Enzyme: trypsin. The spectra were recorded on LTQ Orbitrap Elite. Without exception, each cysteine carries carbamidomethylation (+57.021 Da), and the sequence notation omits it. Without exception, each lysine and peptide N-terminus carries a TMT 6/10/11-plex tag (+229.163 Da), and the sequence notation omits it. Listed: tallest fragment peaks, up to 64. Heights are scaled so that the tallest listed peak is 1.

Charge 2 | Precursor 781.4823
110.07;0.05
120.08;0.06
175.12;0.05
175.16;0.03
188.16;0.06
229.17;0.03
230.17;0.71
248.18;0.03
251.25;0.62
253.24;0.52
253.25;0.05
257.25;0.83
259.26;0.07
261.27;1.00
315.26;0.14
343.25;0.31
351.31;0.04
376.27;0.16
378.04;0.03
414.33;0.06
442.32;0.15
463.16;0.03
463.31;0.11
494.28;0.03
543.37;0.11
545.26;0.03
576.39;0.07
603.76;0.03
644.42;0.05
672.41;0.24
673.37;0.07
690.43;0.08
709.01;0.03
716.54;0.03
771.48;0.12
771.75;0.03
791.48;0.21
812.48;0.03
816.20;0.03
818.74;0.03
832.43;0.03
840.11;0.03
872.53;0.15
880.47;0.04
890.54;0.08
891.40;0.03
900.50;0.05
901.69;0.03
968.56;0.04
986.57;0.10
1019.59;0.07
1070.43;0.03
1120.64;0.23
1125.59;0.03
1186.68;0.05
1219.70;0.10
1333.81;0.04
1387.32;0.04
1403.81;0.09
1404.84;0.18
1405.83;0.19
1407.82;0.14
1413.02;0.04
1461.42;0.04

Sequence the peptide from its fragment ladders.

The 2+ precursor at m/z 781.4823 corresponds to a neutral mass of 1560.950 Da.

Starting from water plus a proton (19.018), the y series reads from the C-terminus:
y1 376.27: +357.25 = K(+229.16)
y2 463.31: +87.04 = S
y3 576.39: +113.08 = L/I
y4 690.43: +114.04 = N
y5 791.48: +101.05 = T
y6 890.54: +99.06 = V
y7 1019.59: +129.05 = E
y8 1120.64: +101.05 = T
y9 1219.70: +99.06 = V
Remainder from the last y ion to MH+: 342.26 = L/I with the terminal +229.16

b ions read from the N-terminal end; the starting point is a proton (1.007):
b1 343.25: +342.24 = L/I with the terminal +229.16
b2 442.32: +99.07 = V
b3 543.37: +101.05 = T
b4 672.41: +129.04 = E
b5 771.48: +99.07 = V
b6 872.53: +101.05 = T
b7 986.57: +114.04 = N
b9 1186.68: +200.11 = a gap that could be L/I + S, or T + V
Subtract the last b ion from the whole peptide (MH+, less water): 357.27 = K(+229.16)

The match is LVTEVTNLSK (calculated mass 1560.949 Da). Caveat: nothing in these steps tells L from I.

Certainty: 0.99
Fragment matches: tag ion at 230.17, a1 at 315.26, b1 at 343.25, y1 at 376.27, a2 at 414.33, b2 at 442.32, y2 at 463.31, b3 at 543.37, y3 at 576.39, a4 at 644.42, b4 at 672.41, y4 at 690.43, b5 at 771.48, y5 at 791.48, b6 at 872.53, y6 at 890.54, b7-H2O at 968.56, b7 at 986.57, y7 at 1019.59, y8 at 1120.64, b9 at 1186.68, y9 at 1219.70